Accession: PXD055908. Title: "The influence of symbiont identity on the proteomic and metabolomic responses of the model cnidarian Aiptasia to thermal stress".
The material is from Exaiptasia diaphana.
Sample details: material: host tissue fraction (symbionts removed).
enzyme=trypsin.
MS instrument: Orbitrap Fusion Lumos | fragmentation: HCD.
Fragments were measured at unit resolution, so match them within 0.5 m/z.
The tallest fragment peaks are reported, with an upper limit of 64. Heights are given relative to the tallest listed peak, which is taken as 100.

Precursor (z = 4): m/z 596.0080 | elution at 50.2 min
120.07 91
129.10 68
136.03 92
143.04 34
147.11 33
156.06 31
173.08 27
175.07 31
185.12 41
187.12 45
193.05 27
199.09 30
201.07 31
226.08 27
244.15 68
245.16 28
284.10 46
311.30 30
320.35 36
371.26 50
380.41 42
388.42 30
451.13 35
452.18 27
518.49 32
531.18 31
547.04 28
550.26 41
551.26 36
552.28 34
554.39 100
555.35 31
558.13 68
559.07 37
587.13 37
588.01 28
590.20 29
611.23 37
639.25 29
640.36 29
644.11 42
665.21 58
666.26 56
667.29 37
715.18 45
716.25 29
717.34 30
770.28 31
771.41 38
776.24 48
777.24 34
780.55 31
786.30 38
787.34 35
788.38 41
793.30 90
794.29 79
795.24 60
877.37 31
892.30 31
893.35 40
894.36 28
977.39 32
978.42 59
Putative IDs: {"SLFHNDHANALPEGYADEDEH": "almost certain, 99%"}
Calculated monoisotopic mass: 2379.9992 Da
Error: +1.5 ppm
Explained intensity: 20%
Bond coverage: 7 of 20
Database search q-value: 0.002
From protein: Cytochrome c oxidase subunit (A0A913XKM1)
Interpreted peaks:
mz,ion
120.07,immonium F
136.03,immonium Y
156.06,y1
173.08,a2
201.07,b2
554.39,b10^2
611.23,b11^2
644.11,y5
715.18,y6
892.30,y16^2